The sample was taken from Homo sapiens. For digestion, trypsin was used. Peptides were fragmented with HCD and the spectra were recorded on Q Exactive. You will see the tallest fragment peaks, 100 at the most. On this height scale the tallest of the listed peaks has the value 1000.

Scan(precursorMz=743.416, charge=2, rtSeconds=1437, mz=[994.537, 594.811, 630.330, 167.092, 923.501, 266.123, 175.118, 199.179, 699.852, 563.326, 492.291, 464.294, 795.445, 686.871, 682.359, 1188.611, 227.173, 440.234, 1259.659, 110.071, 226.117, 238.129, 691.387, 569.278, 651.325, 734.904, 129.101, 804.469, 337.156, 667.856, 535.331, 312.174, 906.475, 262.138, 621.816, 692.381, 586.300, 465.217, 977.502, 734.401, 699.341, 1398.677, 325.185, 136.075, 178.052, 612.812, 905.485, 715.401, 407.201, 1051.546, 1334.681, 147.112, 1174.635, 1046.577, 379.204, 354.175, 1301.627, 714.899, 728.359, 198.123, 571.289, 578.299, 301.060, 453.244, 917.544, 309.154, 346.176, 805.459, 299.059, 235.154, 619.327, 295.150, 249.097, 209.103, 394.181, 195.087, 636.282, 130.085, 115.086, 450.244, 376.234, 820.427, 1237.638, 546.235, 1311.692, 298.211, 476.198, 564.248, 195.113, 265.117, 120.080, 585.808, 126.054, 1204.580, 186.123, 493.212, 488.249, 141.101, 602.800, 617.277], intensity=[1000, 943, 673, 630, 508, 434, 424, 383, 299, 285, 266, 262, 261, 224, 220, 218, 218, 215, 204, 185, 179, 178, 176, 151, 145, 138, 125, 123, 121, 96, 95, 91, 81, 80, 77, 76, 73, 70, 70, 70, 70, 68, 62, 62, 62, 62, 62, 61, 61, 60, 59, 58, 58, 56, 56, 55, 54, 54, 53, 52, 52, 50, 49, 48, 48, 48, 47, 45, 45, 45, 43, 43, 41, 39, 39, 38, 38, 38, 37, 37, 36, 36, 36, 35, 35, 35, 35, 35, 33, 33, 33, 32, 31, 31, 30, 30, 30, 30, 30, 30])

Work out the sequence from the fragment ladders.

At charge 2+, a precursor m/z of 743.416 gives a neutral mass of 1484.817 Da.

y series, reading in from the C-terminus, initial value water plus a proton (19.018):
y1 175.118: +156.100 = R
y2 312.174: +137.056 = H
y3 440.234: +128.060 = Q
y4 569.278: +129.044 = E
y5 682.359: +113.081 = L/I
y6 795.445: +113.086 = L/I
y7 923.501: +128.056 = Q
y8 994.537: +71.036 = A
y9 1188.611: +194.074 = H(+57.02)
y10 1259.659: +71.048 = A
End of the y ladder to MH+: 226.17 = a gap consistent with L/I + L/I

b ions in order from the N-terminus, measured from a proton (1.007):
b2 227.173: +226.166 = a gap consistent with L/I + L/I
b3 298.211: +71.038 = A
b4 492.291: +194.080 = H(+57.02)
b5 563.326: +71.035 = A
b6 691.387: +128.061 = Q
b7 804.469: +113.082 = L/I
b8 917.544: +113.075 = L/I
b(n) 1311.692: +394.148 = an unread stretch
Interval from the last b ion to the full peptide (MH+ less H2O): 156.12 = R

Together the steps give [226.166]AH(cam)AQLLEQHR, with each open stretch written as its mass. Any L could be I.

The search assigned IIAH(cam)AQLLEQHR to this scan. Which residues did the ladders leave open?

Gap 226.166 -> II (226.168)
The peptide's calculated mass is 1484.821 Da.

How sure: 0.90
What each peak is: Imm-H at 110.071; y1 at 175.118; a2 at 199.179; b2 at 227.173; internal AH(cam)-CO at 238.129; internal AH(cam) at 266.123; y2-NH3 at 295.150; b3 at 298.211; y2 at 312.174; internal IAH(cam) at 379.204; internal H(cam)AQ at 394.181; y3 at 440.234; internal IAH(cam)A at 450.244; y7-H2O²⁺ at 453.244; a4 at 464.294; internal AH(cam)AQ at 465.217; b4 at 492.291; a5 at 535.331; b5 at 563.326; y4 at 569.278; y9-H2O²⁺ at 585.808; y9-NH3²⁺ at 586.300; y9²⁺ at 594.811; y10-NH3²⁺ at 621.816; y10²⁺ at 630.330; y5 at 682.359; y11²⁺ at 686.871; b6 at 691.387; precursor-H2O²⁺ at 734.401; precursor-NH3²⁺ at 734.904; y6 at 795.445; b7 at 804.469; y7-H2O at 905.485; y7-NH3 at 906.475; b8 at 917.544; y7 at 923.501; y8-NH3 at 977.502; y8 at 994.537; y9 at 1188.611; y10 at 1259.659; b11 at 1311.692